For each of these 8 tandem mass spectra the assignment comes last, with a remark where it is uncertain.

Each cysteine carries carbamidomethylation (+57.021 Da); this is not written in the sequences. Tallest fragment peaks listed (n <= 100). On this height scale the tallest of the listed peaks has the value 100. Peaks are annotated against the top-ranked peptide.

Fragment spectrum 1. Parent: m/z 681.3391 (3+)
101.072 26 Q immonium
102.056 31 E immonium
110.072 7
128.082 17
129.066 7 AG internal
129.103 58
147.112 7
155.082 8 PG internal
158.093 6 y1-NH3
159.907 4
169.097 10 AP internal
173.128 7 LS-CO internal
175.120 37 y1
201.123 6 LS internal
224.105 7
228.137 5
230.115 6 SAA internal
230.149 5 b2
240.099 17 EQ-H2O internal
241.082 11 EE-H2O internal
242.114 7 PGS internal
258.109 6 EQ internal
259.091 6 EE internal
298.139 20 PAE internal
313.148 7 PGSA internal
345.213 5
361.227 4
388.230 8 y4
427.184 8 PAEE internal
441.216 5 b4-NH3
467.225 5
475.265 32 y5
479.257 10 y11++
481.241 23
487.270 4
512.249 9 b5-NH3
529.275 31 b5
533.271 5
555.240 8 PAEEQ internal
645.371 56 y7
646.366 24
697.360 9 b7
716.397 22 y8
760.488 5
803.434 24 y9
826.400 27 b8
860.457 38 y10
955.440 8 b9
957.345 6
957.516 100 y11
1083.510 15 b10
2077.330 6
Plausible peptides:
1) KTNNAPAEEQPGSAGLSAAAR picked at isotope +2 (confidence 0.98)

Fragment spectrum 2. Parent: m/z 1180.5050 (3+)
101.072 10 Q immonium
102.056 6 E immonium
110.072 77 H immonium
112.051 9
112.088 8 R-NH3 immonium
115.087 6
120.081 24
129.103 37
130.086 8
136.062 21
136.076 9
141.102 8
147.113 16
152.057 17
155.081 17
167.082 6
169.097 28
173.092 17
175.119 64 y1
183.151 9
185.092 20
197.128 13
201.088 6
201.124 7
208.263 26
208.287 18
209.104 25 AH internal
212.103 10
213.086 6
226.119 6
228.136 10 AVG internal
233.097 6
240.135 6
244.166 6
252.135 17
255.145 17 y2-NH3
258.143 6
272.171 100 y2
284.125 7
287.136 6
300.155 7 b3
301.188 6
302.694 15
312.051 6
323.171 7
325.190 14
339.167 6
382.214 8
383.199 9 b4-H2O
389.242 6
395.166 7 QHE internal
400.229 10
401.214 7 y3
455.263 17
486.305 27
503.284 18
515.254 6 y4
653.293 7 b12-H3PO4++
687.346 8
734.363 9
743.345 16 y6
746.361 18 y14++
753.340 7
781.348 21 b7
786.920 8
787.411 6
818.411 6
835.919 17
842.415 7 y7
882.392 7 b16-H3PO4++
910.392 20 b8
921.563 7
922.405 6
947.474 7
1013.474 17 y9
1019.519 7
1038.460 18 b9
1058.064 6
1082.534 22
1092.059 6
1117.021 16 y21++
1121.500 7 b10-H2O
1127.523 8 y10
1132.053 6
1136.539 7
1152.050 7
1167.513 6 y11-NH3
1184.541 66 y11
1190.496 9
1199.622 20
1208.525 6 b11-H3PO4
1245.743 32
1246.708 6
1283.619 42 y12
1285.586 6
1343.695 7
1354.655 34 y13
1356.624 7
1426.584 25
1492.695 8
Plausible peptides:
1) ADITDQHEQTS(ph)PTELDDAHAVGNGNVNNNEPR picked at isotope +1 (confidence 0.85)
2) ADITDQHEQT(ph)SPTELDDAHAVGNGNVNNNEPR picked at isotope +1 (confidence 0.10)

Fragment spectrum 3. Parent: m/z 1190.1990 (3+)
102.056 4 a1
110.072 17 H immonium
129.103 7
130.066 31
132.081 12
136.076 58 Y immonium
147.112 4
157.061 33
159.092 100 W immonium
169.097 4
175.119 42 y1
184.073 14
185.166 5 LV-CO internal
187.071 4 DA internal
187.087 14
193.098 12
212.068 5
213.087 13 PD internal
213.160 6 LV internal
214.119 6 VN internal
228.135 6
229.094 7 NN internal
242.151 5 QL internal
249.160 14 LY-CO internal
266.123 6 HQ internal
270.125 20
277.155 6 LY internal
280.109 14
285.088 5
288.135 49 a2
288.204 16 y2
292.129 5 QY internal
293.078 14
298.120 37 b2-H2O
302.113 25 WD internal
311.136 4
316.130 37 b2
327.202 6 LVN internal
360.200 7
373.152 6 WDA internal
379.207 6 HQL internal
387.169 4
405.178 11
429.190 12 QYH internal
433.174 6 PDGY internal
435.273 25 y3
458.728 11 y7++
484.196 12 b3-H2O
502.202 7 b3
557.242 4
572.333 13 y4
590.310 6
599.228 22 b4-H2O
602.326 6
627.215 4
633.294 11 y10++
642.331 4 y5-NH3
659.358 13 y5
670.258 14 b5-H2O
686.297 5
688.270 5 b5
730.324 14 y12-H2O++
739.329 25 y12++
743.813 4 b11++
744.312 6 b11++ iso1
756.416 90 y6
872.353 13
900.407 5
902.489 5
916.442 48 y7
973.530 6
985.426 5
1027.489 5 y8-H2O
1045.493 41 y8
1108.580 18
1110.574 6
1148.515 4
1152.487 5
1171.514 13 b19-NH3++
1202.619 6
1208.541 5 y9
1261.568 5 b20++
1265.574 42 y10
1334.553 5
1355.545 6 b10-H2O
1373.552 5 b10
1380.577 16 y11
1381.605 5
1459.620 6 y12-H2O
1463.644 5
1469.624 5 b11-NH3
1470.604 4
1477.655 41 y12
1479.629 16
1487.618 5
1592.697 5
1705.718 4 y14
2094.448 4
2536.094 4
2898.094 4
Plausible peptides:
1) EWWDAEQYHQLYLVNNPDGYECPSHFLR picked at isotope +2 (confidence 0.60)
2) EWWDAEQ(deam)YHQLYLVNNPDGYECPSHFLR picked at isotope +1 (confidence 0.15)
3) EWWDAEQYHQLYLVNN(deam)PDGYECPSHFLR picked at isotope +1 (confidence 0.15)
4) EWWDAEQYHQ(deam)LYLVNNPDGYECPSHFLR picked at isotope +1 (confidence 0.05)

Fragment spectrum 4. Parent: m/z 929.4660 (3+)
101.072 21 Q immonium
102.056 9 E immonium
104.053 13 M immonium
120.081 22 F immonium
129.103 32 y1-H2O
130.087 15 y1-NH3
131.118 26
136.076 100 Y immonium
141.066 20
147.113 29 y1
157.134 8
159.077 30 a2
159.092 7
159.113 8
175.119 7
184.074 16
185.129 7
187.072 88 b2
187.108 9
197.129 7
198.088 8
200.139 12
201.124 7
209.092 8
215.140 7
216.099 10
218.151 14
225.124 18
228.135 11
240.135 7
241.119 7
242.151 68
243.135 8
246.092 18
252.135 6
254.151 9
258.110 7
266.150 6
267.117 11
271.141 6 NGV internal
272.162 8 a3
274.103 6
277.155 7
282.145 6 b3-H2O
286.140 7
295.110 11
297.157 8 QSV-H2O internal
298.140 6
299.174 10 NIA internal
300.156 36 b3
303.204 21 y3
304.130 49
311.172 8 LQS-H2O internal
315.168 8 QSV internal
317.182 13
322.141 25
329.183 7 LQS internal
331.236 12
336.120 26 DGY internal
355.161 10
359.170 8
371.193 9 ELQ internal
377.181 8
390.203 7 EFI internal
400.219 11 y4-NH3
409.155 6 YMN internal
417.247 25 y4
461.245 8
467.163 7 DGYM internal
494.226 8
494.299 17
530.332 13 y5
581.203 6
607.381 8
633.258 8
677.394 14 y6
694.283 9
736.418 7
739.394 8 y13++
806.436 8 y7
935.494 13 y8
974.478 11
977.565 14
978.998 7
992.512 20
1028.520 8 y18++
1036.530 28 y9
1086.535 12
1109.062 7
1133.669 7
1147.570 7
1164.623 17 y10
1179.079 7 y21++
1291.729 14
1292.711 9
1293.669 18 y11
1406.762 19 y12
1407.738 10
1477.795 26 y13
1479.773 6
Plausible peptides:
1) GELQSVDGYMNIALEKTEEFINGVK picked at isotope +2 (confidence 0.90)
2) GELQSVDGYMN(deam)IALEKTEEFINGVK picked at isotope +1 (confidence 0.05)

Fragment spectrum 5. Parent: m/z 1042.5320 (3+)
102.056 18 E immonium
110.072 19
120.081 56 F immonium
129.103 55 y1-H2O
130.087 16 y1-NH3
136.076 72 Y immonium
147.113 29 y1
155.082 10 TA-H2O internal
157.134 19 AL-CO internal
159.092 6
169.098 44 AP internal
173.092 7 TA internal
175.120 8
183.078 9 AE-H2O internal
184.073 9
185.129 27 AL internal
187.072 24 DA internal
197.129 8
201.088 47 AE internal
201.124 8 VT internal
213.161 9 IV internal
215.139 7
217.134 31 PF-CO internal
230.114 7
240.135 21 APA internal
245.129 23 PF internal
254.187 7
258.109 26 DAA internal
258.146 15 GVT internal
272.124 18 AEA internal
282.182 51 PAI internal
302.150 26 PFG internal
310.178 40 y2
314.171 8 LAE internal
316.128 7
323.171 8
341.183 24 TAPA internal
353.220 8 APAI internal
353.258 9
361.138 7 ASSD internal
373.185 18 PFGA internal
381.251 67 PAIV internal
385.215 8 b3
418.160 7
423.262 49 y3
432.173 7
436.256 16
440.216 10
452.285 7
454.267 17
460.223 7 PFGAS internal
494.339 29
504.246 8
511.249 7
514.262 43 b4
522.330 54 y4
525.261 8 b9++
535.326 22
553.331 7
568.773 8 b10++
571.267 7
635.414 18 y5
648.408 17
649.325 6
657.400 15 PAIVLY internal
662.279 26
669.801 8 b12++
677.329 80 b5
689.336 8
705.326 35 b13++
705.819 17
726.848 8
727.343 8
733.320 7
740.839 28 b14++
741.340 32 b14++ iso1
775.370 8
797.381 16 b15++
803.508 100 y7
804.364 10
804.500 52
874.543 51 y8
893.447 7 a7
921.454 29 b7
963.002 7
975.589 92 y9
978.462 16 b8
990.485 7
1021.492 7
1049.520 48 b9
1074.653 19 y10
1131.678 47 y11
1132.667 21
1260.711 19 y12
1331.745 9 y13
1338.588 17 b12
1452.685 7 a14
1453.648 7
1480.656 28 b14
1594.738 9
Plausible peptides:
1) LRDEYPFGASSDAALAEAEGVTAPAIVLYK picked at isotope +1 (confidence 0.99)

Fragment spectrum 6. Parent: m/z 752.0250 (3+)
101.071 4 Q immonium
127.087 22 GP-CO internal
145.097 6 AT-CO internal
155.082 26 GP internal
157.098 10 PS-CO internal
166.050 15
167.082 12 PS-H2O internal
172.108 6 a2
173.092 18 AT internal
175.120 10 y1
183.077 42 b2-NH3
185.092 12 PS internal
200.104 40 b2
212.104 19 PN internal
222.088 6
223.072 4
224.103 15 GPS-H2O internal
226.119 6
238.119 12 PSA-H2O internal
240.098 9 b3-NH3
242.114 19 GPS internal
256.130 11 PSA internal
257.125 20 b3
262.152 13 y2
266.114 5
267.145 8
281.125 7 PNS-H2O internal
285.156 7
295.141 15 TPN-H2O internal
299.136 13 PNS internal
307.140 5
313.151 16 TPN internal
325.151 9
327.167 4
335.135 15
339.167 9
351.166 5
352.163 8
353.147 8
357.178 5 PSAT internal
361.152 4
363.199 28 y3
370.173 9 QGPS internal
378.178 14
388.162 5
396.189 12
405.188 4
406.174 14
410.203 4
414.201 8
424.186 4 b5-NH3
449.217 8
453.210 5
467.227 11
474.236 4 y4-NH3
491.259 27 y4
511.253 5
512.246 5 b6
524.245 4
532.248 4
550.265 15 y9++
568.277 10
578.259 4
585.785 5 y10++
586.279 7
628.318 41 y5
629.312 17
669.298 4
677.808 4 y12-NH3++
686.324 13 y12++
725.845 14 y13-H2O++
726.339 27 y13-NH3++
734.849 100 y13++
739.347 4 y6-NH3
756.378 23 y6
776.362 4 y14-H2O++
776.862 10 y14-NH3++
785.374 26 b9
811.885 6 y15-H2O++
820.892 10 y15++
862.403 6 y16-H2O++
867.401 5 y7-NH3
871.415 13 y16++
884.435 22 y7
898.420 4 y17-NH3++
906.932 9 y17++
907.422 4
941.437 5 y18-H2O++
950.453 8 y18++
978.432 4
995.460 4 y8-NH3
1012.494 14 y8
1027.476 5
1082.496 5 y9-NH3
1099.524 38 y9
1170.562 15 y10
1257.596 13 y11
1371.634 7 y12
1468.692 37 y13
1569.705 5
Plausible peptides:
1) AQGPSATATPNSASQQQHQTSR picked at isotope +1 (confidence 0.99)

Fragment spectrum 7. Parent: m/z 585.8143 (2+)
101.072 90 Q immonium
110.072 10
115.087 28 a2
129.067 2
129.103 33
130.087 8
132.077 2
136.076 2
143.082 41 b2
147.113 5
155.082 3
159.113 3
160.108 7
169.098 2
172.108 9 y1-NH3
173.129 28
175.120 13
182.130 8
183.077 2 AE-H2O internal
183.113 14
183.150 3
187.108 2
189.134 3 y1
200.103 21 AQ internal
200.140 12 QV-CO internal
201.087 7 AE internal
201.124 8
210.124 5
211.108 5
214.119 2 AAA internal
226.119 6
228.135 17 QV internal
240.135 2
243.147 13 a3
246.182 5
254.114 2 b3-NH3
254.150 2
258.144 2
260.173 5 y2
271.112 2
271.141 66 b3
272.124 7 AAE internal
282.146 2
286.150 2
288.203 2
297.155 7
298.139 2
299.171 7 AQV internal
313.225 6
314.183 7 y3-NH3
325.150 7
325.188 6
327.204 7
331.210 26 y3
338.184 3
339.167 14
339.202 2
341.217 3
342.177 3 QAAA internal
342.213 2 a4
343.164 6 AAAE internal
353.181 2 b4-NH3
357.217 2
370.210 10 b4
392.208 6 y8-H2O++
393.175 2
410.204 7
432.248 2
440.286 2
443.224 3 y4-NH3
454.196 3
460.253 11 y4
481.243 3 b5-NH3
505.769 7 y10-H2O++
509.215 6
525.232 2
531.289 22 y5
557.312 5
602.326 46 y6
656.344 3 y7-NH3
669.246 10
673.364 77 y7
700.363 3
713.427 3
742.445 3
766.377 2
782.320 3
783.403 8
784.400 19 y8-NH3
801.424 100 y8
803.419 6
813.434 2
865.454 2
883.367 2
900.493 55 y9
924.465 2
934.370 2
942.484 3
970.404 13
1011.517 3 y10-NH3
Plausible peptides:
1) AAQVQAAAEAAR(me) (confidence 0.85)

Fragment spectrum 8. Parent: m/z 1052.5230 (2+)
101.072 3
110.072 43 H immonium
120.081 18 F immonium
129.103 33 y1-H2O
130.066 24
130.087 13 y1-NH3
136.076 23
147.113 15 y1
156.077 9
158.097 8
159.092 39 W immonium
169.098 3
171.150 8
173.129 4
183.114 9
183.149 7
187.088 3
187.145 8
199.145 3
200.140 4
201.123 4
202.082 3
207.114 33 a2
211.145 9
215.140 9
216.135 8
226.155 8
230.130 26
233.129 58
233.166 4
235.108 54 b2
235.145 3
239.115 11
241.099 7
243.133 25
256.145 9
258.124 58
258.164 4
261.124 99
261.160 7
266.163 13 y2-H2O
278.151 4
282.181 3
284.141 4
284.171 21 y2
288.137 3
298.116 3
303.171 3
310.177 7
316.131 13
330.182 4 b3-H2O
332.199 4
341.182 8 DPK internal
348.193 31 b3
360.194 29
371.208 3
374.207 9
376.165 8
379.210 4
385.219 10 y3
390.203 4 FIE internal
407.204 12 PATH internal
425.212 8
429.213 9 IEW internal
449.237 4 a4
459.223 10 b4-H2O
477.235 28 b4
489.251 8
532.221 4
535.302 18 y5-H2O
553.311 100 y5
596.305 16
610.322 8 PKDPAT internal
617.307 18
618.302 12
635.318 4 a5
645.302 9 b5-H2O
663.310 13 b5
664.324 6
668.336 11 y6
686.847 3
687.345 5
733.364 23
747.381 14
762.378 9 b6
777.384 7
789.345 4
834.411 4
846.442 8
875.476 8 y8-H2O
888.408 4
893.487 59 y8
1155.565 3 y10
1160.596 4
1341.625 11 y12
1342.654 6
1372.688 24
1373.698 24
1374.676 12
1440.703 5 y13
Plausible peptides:
1) SFIEWVGEFDPKDPATHK picked at isotope +1 (confidence 0.99)

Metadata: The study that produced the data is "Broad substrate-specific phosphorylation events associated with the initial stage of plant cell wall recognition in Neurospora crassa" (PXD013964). The sample was sourced from Neurospora crassa. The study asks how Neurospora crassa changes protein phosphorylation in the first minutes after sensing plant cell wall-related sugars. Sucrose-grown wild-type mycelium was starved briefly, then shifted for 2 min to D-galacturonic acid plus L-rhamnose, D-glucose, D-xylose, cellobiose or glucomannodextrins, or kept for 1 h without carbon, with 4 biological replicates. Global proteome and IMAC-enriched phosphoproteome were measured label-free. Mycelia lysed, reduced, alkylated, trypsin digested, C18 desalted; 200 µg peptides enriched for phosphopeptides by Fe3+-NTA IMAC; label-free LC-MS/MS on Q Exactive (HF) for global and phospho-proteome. Proteins were subjected to digestion with trypsin.